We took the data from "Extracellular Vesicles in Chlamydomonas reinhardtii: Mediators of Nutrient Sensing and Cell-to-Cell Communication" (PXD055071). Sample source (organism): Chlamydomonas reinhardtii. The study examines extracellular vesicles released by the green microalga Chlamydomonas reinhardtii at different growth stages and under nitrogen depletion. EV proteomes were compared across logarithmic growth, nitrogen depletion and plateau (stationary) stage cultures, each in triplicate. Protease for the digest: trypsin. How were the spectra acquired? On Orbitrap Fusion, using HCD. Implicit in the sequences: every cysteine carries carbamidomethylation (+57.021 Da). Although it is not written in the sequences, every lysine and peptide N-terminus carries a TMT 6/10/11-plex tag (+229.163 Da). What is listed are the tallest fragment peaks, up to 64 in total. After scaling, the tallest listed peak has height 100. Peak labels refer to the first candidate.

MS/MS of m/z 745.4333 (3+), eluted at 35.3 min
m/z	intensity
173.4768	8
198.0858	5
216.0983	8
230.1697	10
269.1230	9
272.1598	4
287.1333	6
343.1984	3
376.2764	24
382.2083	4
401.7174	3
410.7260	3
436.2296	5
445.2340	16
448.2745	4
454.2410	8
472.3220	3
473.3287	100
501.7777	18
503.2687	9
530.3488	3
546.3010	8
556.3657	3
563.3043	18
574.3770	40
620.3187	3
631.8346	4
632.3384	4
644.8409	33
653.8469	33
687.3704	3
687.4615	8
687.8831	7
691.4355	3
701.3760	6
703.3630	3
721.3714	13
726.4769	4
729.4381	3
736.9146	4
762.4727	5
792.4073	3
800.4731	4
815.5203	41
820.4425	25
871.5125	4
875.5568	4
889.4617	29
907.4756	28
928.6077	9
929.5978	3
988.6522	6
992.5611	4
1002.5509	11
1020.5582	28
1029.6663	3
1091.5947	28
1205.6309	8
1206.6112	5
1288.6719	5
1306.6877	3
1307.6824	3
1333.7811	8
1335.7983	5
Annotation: 198.0858 (int. NT-18), 216.0983 (int. NT), 230.1697 (tag ion), 269.1230 (int. ANT-18), 272.1598 (int. SIA), 287.1333 (int. ANT), 343.1984 (int. TLAG), 376.2764 (y1), 448.2745 (b2), 473.3287 (y2), 556.3657 (y3-18), 563.3043 (b3), 574.3770 (y3), 687.4615 (y4), 703.3630 (b5-18), 721.3714 (b5), 726.4769 (y5-18), 815.5203 (y6), 820.4425 (b6), 889.4617 (b7-18), 907.4756 (b7), 928.6077 (y7), 992.5611 (a8), 1002.5509 (b8-18), 1020.5582 (b8), 1091.5947 (b9), 1205.6309 (b10), 1288.6719 (b11-18), 1306.6877 (b11), 1307.6824 (b11 M+1)
Likeliest peptide: FAN(+0.98)GTVSIANTLAGLTPK (confidence 99%)
Explained intensity: 67%
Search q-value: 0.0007
Residues the ladder does not order: F1-A2, G4-T5, A13-G14